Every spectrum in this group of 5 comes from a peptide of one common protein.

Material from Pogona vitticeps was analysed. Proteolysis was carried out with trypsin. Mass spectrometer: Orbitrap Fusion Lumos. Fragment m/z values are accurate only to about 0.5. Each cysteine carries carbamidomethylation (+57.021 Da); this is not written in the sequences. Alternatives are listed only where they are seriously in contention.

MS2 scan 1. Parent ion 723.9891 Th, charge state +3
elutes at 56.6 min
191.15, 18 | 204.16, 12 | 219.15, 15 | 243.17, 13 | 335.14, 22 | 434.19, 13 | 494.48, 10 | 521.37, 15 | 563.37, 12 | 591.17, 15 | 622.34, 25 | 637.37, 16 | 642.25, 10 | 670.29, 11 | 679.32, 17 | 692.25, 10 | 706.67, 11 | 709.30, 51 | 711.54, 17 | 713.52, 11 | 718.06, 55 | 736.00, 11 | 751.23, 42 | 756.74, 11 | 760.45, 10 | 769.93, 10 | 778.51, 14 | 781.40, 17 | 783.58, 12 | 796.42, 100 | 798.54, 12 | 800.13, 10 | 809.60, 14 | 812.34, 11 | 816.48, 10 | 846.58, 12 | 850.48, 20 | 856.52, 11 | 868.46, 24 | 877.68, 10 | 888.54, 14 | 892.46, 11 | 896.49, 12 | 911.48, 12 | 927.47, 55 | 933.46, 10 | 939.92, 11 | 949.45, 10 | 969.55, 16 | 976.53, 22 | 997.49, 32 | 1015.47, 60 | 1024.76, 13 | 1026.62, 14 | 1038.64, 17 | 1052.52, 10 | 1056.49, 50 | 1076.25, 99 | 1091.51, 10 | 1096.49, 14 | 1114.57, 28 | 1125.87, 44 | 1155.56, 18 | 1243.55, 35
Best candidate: SMSSMKESFVEMSSTSVMGK [high, 99%]
Fragment annotation:
m/z 191.15: a2+
m/z 204.16: y2+
m/z 219.15: b2+
m/z 335.14: y3+
m/z 434.19: y4+
m/z 521.37: y5+
m/z 622.34: y6+
m/z 709.30: y7+
m/z 718.06: prec-H2O+++
m/z 781.40: b7+
m/z 796.42: y8+
m/z 816.48: b15-H2O++
m/z 868.46: b8+
m/z 927.47: y9+
m/z 976.53: y18++
m/z 997.49: b9-H2O+
m/z 1015.47: b9+
m/z 1056.49: y10+
m/z 1096.49: b10-H2O+
m/z 1114.57: b10+
m/z 1155.56: y11+
m/z 1243.55: b11+

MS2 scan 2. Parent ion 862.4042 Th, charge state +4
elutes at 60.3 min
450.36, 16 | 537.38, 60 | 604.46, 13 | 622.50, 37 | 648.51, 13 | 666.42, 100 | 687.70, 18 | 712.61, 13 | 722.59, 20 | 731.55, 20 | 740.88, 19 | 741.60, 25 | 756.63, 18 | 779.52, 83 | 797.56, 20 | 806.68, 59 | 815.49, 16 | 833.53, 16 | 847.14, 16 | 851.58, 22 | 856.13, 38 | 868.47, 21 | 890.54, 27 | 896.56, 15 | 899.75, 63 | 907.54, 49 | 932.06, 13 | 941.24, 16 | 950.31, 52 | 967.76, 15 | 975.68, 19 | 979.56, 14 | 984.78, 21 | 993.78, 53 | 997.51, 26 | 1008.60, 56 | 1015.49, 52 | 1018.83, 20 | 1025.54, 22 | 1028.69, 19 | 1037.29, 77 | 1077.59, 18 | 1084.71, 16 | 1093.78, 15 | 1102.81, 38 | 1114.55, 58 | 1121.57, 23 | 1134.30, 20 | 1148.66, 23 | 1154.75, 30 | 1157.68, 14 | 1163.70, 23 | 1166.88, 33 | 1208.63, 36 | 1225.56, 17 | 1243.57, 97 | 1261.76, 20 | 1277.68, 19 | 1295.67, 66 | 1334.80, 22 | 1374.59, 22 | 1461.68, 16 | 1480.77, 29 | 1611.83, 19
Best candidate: SMSSMKESFVEMSSTSVMGKSSLTQLESSTSR [high, 99%]
Fragment annotation:
m/z 450.36: y4+
m/z 537.38: y5+
m/z 622.50: b11++
m/z 648.51: y12++
m/z 666.42: y6+
m/z 712.61: y13++
m/z 731.55: b13++
m/z 779.52: y7+
m/z 806.68: y15++
m/z 856.13: y16++
m/z 868.47: b8+
m/z 899.75: y17++
m/z 907.54: y8+
m/z 950.31: y18++
m/z 993.78: y19++
m/z 997.51: b9-H2O+
m/z 1008.60: y9+
m/z 1015.49: b9+
m/z 1037.29: y20++
m/z 1093.78: y21-H2O++
m/z 1102.81: y21++
m/z 1114.55: b10+
m/z 1121.57: y10+
m/z 1154.75: b22-H2O++
m/z 1163.70: b22++
m/z 1166.88: y22++
m/z 1208.63: y11+
m/z 1225.56: b11-H2O+
m/z 1243.57: b11+
m/z 1261.76: b24-H2O++
m/z 1277.68: y12-H2O+
m/z 1295.67: y12+
m/z 1334.80: b25++
m/z 1374.59: b12+
m/z 1461.68: b13+
m/z 1480.77: y14+
m/z 1611.83: y15+

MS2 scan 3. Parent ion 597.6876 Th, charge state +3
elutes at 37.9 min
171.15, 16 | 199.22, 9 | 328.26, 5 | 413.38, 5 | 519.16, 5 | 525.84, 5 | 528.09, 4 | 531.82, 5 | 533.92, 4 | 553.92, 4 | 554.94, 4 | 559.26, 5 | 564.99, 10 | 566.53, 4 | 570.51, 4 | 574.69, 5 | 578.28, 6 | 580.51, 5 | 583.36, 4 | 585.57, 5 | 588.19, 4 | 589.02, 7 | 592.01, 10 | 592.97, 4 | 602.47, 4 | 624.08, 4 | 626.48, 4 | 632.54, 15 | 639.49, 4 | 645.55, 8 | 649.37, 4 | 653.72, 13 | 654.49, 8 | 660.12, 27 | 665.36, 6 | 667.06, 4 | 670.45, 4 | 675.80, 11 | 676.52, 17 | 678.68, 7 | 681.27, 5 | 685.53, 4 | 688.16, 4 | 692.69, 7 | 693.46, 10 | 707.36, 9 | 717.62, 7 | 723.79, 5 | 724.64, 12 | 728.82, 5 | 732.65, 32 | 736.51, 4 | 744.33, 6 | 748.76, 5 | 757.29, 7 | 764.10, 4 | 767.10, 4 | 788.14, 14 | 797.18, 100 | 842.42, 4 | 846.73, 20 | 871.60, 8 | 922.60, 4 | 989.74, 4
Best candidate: VVELSPERHVVTKAVK [high, 99%]
Fragment annotation:
m/z 171.15: a2+
m/z 199.22: b2+
m/z 328.26: b3+
m/z 564.99: b10-H2O++ or y15+++
m/z 592.01: prec-H2O+++
m/z 632.54: y11++
m/z 645.55: y6+
m/z 675.80: y12++
m/z 732.65: y13++
m/z 788.14: y14-H2O++
m/z 797.18: y14++
m/z 846.73: y15++

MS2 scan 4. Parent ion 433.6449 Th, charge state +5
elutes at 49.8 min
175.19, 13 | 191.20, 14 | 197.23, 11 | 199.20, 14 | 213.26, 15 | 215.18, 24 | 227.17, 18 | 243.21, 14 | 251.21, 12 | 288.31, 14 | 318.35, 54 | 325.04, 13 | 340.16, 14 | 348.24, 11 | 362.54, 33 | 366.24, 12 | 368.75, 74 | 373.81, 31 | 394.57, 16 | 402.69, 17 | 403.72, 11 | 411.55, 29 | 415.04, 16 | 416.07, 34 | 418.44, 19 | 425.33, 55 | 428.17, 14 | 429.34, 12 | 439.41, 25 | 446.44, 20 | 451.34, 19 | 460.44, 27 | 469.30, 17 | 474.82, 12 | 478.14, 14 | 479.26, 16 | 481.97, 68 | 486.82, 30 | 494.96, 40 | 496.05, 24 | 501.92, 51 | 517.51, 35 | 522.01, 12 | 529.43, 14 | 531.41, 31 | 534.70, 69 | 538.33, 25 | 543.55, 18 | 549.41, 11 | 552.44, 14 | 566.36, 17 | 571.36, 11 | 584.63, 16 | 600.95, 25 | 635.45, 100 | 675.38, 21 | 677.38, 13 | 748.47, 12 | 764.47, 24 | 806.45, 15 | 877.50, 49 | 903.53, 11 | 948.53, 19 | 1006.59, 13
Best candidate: GTYRAKEIAAPELEPLHLR [high, 99%]
Fragment annotation:
m/z 175.19: y1+
m/z 213.26: y3++
m/z 288.31: y2+
m/z 318.35: y5++
m/z 368.75: y9+++
m/z 416.07: y11+++
m/z 425.33: y3+
m/z 439.41: y7++
m/z 460.44: b8++
m/z 486.82: b9-H2O++
m/z 531.41: b10++
m/z 538.33: y4+
m/z 549.41: b5+
m/z 552.44: y9++
m/z 635.45: y5+
m/z 677.38: b6+
m/z 764.47: y6+
m/z 806.45: b7+
m/z 877.50: y7+
m/z 1006.59: y8+

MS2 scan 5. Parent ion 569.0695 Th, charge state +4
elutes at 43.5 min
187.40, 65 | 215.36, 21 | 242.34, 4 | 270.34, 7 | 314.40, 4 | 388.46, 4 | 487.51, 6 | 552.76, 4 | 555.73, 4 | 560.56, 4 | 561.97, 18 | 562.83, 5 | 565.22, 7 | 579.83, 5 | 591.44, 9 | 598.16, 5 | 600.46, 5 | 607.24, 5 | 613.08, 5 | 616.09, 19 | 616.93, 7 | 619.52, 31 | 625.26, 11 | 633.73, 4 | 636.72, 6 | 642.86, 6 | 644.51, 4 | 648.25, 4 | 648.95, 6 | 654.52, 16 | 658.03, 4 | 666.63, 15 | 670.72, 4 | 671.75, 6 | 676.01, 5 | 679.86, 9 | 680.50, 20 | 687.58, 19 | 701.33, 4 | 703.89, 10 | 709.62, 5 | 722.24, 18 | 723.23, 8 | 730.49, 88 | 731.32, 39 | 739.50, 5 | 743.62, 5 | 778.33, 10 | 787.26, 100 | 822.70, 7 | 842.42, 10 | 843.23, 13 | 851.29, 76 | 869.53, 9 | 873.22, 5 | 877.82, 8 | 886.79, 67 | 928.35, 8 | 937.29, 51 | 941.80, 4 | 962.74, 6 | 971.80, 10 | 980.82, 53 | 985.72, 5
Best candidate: TIVSTAQITQTTQRQARIEK [high, 99%]
Fragment annotation:
m/z 215.36: b2+
m/z 314.40: b3+
m/z 591.44: y15+++
m/z 616.09: y10++
m/z 625.26: y16+++
m/z 679.86: y11++
m/z 687.58: b13++
m/z 701.33: b7+
m/z 730.49: y12++
m/z 787.26: y13++
m/z 842.42: y14-NH3++ or y14-H2O++
m/z 851.29: y14++
m/z 886.79: y15++
m/z 937.29: y16++
m/z 971.80: y17-H2O++
m/z 980.82: y17++

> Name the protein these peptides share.
Titin (TTN, A0ABM5EUM0).